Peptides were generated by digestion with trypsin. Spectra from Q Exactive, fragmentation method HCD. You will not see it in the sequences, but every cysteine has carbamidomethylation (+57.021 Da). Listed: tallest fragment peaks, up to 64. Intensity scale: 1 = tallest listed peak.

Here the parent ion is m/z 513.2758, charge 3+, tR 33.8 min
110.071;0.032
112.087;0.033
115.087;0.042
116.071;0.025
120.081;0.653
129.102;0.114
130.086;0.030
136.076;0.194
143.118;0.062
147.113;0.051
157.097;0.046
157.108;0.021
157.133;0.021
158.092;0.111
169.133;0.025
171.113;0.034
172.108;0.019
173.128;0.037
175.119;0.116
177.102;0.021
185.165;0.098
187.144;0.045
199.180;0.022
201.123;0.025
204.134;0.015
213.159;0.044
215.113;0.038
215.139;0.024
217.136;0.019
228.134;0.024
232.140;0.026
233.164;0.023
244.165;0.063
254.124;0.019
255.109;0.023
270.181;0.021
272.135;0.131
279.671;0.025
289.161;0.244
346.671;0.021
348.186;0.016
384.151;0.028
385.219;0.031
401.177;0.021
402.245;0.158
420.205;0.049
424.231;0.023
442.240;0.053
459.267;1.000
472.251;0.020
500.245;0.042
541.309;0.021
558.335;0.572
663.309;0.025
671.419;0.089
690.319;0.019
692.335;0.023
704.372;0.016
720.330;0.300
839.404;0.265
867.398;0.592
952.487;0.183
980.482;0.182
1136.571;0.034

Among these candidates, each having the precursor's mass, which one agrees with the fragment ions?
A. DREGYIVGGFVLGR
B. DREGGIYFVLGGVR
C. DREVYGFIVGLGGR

Answer: C
b and y ions that find a matching peak: 4 for A, 3 for B and 16 for C.

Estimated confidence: 0.99
Assigned peaks: imm. R-NH3 (112.087) | imm. F (120.081) | int VG-CO (129.102) | imm. Y (136.076) | int GL-CO (143.118) | int VG (157.097) | y1-H2O (157.108) | y1-NH3 (158.092) | int GL (171.113) | y1 (175.119) | int IV-CO (185.165) | int IV (213.159) | y2-NH3 (215.113) | int GLG (228.134) | y2 (232.140) | b2-H2O (254.124) | b2-NH3 (255.109) | int IVG (270.181) | b2 (272.135) | y6 2+ (279.671) | y3 (289.161) | b3-NH3 (384.151) | y4-NH3 (385.219) | b3 (401.177) | y4 (402.245) | y5-NH3 (442.240) | y5 (459.267) | a4 (472.251) | b4 (500.245) | y6-NH3 (541.309) | y6 (558.335) | b5 (663.309) | y7 (671.419) | a6 (692.335) | b6 (720.330) | a7 (839.404) | b7 (867.398) | a8 (952.487) | b8 (980.482) | b10 (1136.571)